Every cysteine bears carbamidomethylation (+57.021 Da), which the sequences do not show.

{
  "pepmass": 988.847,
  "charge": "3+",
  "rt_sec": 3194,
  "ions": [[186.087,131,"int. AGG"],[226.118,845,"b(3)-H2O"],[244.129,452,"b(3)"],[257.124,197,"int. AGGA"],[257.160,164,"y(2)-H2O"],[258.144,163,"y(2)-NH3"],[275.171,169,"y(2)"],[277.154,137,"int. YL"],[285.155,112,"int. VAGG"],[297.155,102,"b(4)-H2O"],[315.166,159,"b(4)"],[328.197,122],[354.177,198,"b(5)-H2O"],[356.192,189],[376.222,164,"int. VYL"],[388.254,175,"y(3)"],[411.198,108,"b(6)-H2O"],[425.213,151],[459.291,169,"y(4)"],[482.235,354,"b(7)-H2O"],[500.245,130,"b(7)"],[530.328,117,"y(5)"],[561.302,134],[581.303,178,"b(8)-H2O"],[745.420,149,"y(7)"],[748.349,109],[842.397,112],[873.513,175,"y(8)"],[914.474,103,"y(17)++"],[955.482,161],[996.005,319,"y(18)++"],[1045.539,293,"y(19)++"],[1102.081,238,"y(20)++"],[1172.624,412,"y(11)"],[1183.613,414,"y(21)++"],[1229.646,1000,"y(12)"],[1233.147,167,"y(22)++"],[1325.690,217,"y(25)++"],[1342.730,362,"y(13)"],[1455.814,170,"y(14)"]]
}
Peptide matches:
1. GSVAGGAVYLVYDQELLGPSDKSQAALQK (very strong)
PTMs: none
Molecular formula: C131H210N34O44
Monoisotopic mass: 2963.5240 Da
Explained intensity: 89%
Bond coverage: 18 of 28
Protein: MICOS complex subunit MIC13 (MICOS13, Q5XKP0)
Location: 15-43
Protein's organism: Homo sapiens
Precursor neutral mass: 2963.519 Da

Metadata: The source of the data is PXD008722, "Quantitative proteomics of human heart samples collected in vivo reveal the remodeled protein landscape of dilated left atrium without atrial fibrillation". Organism: Homo sapiens. Sample details: material: right atrium biopsy; clinical group: mitral valve regurgitation; fraction: 12. The peptides result from digestion with trypsin. Which instrument and fragmentation? Q Exactive and HCD.